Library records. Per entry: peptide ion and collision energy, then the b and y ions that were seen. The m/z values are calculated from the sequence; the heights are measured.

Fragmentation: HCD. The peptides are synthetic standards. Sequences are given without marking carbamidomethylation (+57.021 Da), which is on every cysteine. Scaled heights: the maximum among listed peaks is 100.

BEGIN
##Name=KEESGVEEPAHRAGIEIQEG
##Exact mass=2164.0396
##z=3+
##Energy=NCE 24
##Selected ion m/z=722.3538
333.140:17 = y3
639.333:17 = y12^2
795.897:17 = b15^2
860.418:50 = b16^2
916.961:100 = b17^2
980.990:83 = b18^2
1018.980:33 = y19^2
END

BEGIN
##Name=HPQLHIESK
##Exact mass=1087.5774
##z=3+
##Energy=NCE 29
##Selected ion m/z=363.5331
147.113:22 = y1
234.145:64 = y2
235.119:21 = b2
238.634:4 = b4^2
307.169:38 = y5^2
363.178:31 = b3
363.711:12 = y6^2
428.227:11 = b7^2
476.262:100 = b4
613.320:56 = b5
726.405:27 = b6
854.473:11 = y7
END

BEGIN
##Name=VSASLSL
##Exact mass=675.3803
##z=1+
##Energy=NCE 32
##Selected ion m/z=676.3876
187.108:49 = b2
219.134:100 = y2
258.145:21 = b3
332.218:18 = y3
345.177:79 = b4
458.261:36 = b5
545.293:15 = b6
END

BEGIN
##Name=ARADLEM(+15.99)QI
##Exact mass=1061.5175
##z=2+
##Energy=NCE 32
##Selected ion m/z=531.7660
132.102:8 = y1
228.146:3 = b2
260.160:7 = y2
299.183:2 = b3
328.672:5 = b6^2
402.189:17 = b7^2
407.196:4 = y3
414.210:28 = b4
527.294:33 = b5
656.336:100 = b6
803.372:40 = b7
931.430:19 = b8
END

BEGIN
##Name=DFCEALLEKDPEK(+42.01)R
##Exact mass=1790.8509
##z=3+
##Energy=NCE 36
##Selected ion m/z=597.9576
175.119:6 = y1
263.103:6 = b2
286.164:4 = y4^2
345.224:18 = y2
407.725:5 = y6^2
423.133:3 = b3
472.246:3 = y7^2
474.267:2 = y3
528.788:7 = y8^2
571.320:100 = y4
585.330:5 = y9^2
620.848:8 = y10^2
685.370:5 = y11^2
686.347:18 = y5
765.385:10 = y12^2
814.442:17 = y6
943.484:22 = y7
1056.568:17 = y8
1169.652:4 = y9
1240.690:4 = y10
END

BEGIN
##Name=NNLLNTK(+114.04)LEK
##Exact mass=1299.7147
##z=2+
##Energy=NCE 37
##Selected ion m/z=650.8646
147.113:13 = y1
229.093:100 = b2
276.155:8 = y2
342.177:35 = b3
389.239:13 = y3
631.377:16 = y4
732.425:20 = y5
846.468:47 = y6
959.552:50 = y7
1072.636:14 = y8
END

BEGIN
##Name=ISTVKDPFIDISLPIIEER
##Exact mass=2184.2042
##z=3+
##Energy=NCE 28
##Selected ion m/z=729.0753
175.119:2 = y1
201.123:9 = b2
304.162:3 = y2
378.716:23 = y6^2
401.239:2 = b4
433.204:3 = y3
435.258:3 = y7^2
501.287:2 = b9^2
546.288:6 = y4
558.800:14 = b10^2
615.342:3 = b11^2
644.361:4 = b6
658.858:6 = b12^2
659.372:8 = y5
741.414:1 = b7
756.425:100 = y6
869.509:8 = y7
888.483:10 = b8
956.541:23 = y8
1001.567:9 = b9
1069.625:2 = y9
1116.594:17 = b10
1184.652:4 = y10
1229.678:1 = b11
1316.710:2 = b12
1429.794:2 = b13
END

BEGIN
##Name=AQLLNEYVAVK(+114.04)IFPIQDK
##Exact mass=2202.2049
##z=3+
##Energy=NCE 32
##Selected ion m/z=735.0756
147.113:4 = y1
200.103:93 = b2
262.140:9 = y2
300.671:1 = y5^2
313.187:31 = b3
390.198:16 = y3
426.271:3 = b4
503.282:14 = y4
540.314:1 = b5
551.816:12 = y8^2
600.335:100 = y5
601.351:34 = y9^2
636.869:4 = y10^2
669.357:5 = b6
686.403:2 = y11^2
747.404:58 = y6
767.935:2 = y12^2
832.456:5 = y13^2
860.488:37 = y7
889.478:5 = y14^2
931.488:3 = b8
946.020:4 = y15^2
1002.562:4 = y16^2
1101.594:2 = b10
1102.625:27 = y8
1201.694:14 = y9
1272.731:28 = y10
1371.799:10 = y11
1534.863:5 = y12
END

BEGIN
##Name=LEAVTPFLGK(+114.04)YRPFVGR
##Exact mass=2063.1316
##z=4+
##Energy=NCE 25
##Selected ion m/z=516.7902
243.134:33 = b2
314.171:8 = b3
398.556:6 = y9^3
413.239:4 = b4
436.250:9 = y10^3
447.751:6 = y7^2
485.274:2 = y11^3
497.277:2 = b12^3
514.287:10 = b5
517.625:68 = y12^3
551.307:41 = y13^3
568.820:7 = y8^2
575.330:5 = y5
584.330:2 = y14^3
597.331:100 = y9^2
608.009:10 = y15^3
611.340:10 = b6
651.023:4 = y16^3
653.873:59 = y10^2
727.407:20 = y11^2
758.408:18 = b7
775.933:88 = y12^2
826.457:28 = y13^2
875.991:4 = y14^2
END

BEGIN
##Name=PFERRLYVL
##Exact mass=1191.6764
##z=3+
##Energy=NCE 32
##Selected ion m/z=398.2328
132.102:33 = y1
231.170:5 = y2
245.128:4 = b2
343.690:47 = b5^2
374.171:2 = b3
400.232:37 = b6^2
410.264:9 = y6^2
474.785:14 = y7^2
481.764:74 = b7^2
530.272:2 = b4
531.298:10 = b8^2
548.319:100 = y8^2
686.373:4 = b5
962.521:4 = b7
END

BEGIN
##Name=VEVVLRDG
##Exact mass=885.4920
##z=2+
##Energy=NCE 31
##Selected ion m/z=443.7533
229.118:50 = b2
328.187:5 = b3
347.167:6 = y3
460.251:28 = y4
559.320:42 = y5
658.388:100 = y6
787.431:33 = y7
END

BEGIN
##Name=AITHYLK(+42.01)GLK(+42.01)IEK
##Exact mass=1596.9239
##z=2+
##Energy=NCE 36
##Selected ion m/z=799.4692
147.113:80 = y1
185.128:60 = b2
276.155:63 = y2
286.176:13 = b3
389.239:41 = y3
423.235:86 = b4
559.345:60 = y4
586.298:100 = b5
656.885:31 = y10^2
699.382:47 = b6
707.409:17 = y11^2
729.451:74 = y6
869.488:62 = b7
899.556:45 = y7
926.509:69 = b8
1012.640:64 = y8
1039.594:44 = b9
1175.703:63 = y9
1312.762:14 = y10
END

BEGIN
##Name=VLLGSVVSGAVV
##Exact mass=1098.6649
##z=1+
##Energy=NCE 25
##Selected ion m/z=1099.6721
213.160:4 = b2
217.155:2 = y2
326.244:4 = b3
383.265:5 = b4
432.245:4 = y5
470.297:16 = b5
531.314:15 = y6
569.366:61 = b6
630.382:4 = y7
668.434:54 = b7
717.414:1 = y8
755.466:20 = b8
774.436:4 = y9
812.488:16 = b9
883.525:100 = b10
887.520:12 = y10
982.593:64 = b11
END

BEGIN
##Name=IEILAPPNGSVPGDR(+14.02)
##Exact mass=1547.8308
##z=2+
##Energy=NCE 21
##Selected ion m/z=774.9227
243.134:4 = b2
356.218:9 = b3
458.236:8 = y4
469.302:8 = b4
505.257:86 = y10^2
540.339:43 = b5
540.775:7 = y11^2
597.317:4 = y12^2
637.392:2 = b6
653.859:6 = y13^2
701.358:1 = y7
912.453:4 = y9
1009.506:100 = y10
1080.543:12 = y11
1091.609:4 = b11
1193.627:3 = y12
END